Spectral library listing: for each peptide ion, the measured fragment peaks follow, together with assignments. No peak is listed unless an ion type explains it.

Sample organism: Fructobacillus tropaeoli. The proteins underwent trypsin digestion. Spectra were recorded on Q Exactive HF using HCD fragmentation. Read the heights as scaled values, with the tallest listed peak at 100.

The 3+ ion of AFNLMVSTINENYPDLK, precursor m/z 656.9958
{60.045, 3} = immonium S,{70.066, 7} = immonium P,{72.081, 36} = immonium V,{74.061, 14} = y1(2+),{84.045, 3} = immonium E-18,{84.081, 5} = immonium K-17,
{86.097, 100} = immonium L/I,{87.056, 24} = immonium N,{88.040, 6} = immonium D,{102.055, 6} = immonium E,{104.053, 13} = immonium M,{120.081, 44} = immonium F,
{129.102, 7} = y1-18,{130.086, 5} = y1-17,{136.076, 14} = immonium Y,{147.113, 10} = y1,{187.108, 2} = VS internal,{187.144, 6} = TI-28 internal,
{189.085, 3} = ST internal,{191.118, 30} = a2,{200.139, 8} = NL-28 internal,{203.121, 8} = MV-28 internal,{213.087, 8} = PD internal,{215.139, 3} = TI internal,
{219.112, 16} = b2,{226.082, 5} = NE-18 internal,{228.134, 14} = NL internal,{231.117, 3} = MV internal,{244.093, 7} = NE internal,{245.132, 4} = LM internal,
{260.197, 20} = y2,{262.118, 7} = FN internal,{326.171, 4} = PDL internal,{333.154, 15} = b3,{358.135, 3} = NEN internal,{359.175, 6} = NLM internal,
{375.217, 2} = y3,{376.148, 3} = YPD internal,{418.244, 5} = a4,{446.239, 9} = b4,{454.265, 3} = y4-18,{472.276, 29} = y4,
{560.251, 3} = b5-17,{577.281, 5} = b5,{635.346, 4} = y5
Probability: 0.99